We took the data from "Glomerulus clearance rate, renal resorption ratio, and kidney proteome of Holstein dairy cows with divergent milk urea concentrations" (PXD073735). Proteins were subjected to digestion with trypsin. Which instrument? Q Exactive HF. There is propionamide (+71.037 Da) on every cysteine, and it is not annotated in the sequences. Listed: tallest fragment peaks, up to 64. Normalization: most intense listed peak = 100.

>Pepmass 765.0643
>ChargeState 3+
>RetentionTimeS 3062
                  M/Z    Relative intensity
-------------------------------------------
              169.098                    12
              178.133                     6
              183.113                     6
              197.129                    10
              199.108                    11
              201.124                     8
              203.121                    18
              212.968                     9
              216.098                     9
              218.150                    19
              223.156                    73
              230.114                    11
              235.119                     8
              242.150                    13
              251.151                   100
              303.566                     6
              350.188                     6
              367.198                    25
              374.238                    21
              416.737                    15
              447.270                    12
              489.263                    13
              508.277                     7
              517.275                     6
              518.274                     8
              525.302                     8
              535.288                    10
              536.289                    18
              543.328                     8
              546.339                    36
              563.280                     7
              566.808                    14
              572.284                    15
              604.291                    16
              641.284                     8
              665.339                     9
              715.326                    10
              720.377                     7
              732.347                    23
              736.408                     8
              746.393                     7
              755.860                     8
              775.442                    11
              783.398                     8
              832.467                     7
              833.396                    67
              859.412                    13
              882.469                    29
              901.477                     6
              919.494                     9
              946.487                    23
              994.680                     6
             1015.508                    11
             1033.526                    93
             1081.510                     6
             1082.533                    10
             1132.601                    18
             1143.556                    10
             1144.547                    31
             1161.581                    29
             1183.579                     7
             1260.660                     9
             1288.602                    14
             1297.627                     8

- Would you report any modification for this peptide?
  The answer is no.

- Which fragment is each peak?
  [(218.15, "y2 +AK"), (374.24, "y4 +GV"), (489.26, "y5 +D"), (604.29, "y6 +D"), (732.35, "y7 +Q"), (833.40, "y8 +T"), (946.49, "y9 +L"), (1161.58, "y11 +QS"), (251.15, "b2 +HI"), (447.27, "b4 +PV"), (546.34, "b5 +V"), (775.44, "b7 +TQ"), (832.47, "b8 +G"), (416.74, "b8²⁺"), (919.49, "b9 +S"), (1033.53, "b10 +N"), (517.28, "b10²⁺"), (1132.60, "b11 +V"), (566.81, "b11²⁺"), (1260.66, "b12 +Q"), (201.12, "y2-NH3"), (715.33, "y7-NH3"), (1015.51, "y10-H2O"), (1143.56, "y11-H2O"), (1144.55, "y11-NH3"), (572.28, "y11-H2O²⁺"), (901.48, "b9-H2O"), (508.28, "b10-H2O²⁺"), (665.34, "b13-H2O²⁺"), (223.16, "a2"), (197.13, "internal PV"), (216.10, "internal QS"), (230.11, "internal TQ"), (525.30, "internal PVVTQ")]

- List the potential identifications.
  HIPVVTQGSNVQSLTQDDGVAK, probability 99%

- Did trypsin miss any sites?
  No.

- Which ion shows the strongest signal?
  Assignment for m/z 251.151: b2, i.e. the first 2 residues (HI), charge 1+.